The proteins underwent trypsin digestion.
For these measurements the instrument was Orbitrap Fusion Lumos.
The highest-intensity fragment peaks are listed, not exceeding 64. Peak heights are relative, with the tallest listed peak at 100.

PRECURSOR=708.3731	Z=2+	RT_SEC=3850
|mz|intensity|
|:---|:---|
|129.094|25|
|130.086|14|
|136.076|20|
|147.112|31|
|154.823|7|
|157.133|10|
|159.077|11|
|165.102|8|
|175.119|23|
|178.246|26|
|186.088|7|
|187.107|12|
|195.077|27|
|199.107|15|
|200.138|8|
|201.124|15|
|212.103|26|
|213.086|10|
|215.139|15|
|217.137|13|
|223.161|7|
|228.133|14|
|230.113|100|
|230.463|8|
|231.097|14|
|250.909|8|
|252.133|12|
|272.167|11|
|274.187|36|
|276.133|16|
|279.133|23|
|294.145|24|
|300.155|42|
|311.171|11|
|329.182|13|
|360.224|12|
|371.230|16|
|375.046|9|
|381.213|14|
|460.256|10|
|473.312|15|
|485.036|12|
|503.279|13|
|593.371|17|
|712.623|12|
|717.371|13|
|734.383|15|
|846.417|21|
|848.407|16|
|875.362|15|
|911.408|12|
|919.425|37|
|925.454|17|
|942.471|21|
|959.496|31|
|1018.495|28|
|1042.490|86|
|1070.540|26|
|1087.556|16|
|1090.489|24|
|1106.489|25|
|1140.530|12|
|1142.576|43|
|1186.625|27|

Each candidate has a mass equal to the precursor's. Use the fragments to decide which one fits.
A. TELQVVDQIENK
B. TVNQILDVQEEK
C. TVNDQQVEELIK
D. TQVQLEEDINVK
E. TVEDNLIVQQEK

Answer: D
Series b and y, matched ions: 3 for A, 2 for B, 2 for C, 10 for D and 2 for E.

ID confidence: high, 99%
Matched peaks: 230.113 = b2, 959.496 = y8, 147.112 = y1, 1186.625 = y10, 212.103 = b2-18, 1070.540 = y9-17, 942.471 = y8-17, 846.417 = y7, 1087.556 = y9, 473.312 = y4, 130.086 = y1-17, 329.182 = b3, 717.371 = y6, 360.224 = y3, 311.171 = b3-18, 213.086 = b2-17